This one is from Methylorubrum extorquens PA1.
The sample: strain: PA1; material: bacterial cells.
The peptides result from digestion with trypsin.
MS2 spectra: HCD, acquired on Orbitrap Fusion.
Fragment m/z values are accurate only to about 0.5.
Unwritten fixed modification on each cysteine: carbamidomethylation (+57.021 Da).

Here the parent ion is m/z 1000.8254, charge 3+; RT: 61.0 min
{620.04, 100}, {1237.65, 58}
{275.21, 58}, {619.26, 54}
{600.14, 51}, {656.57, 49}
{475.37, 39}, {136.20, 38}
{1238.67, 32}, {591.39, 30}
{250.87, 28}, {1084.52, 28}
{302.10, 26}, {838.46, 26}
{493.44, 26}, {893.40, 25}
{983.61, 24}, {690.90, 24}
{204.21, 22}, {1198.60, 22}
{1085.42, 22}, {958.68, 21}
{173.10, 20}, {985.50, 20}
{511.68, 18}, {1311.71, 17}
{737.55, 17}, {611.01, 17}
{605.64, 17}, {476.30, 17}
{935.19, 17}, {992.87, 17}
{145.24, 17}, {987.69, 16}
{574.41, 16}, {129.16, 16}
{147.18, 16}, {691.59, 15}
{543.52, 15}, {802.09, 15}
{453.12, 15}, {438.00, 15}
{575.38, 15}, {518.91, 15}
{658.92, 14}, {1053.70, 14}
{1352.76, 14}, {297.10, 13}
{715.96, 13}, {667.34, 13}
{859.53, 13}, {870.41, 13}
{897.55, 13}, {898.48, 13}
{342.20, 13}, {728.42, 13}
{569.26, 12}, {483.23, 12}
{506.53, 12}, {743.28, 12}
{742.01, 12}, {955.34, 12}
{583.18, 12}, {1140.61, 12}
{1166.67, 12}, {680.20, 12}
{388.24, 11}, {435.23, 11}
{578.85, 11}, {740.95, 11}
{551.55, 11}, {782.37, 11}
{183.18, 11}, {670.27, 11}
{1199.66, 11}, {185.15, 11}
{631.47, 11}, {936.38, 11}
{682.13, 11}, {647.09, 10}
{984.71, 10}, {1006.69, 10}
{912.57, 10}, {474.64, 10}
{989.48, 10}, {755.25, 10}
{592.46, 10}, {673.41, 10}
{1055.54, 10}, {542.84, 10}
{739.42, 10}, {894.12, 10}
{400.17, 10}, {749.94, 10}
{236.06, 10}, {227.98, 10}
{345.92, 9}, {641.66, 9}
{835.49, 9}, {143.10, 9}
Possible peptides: {"TAEIGRDNQVNLSYSDPSSQTYVSIAGK": "high"}
Modified residues: none
Molecular formula: C127H202N36O48
Precursor mass error: +2.4 ppm
Intensity explained: 43%
Backbone bonds with an ion: 19 of 27
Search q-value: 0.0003
Order not fixed by the main ion series: T1-A2, I4-Q9, Y14-S15, S19-Q20
Fragment assignments:
129.16 y1-H2O
136.20 imm Y
147.18 y1
173.10 b2
204.21 y2
275.21 y3
302.10 b3
388.24 y4
475.37 y5
476.30 y5 isotope
493.44 b9 2+
542.84 b10 2+
574.41 y6
600.14 b11 2+
619.26 y12 2+
656.57 b12 2+
737.55 y7
802.09 y15 2+
838.46 y8
985.50 b9
1053.70 y10
1084.52 b10
1085.42 b10 isotope
1140.61 y11
1198.60 b11
1199.66 b11 isotope
1237.65 y12
1238.67 y12 isotope
1311.71 b12
1352.76 y13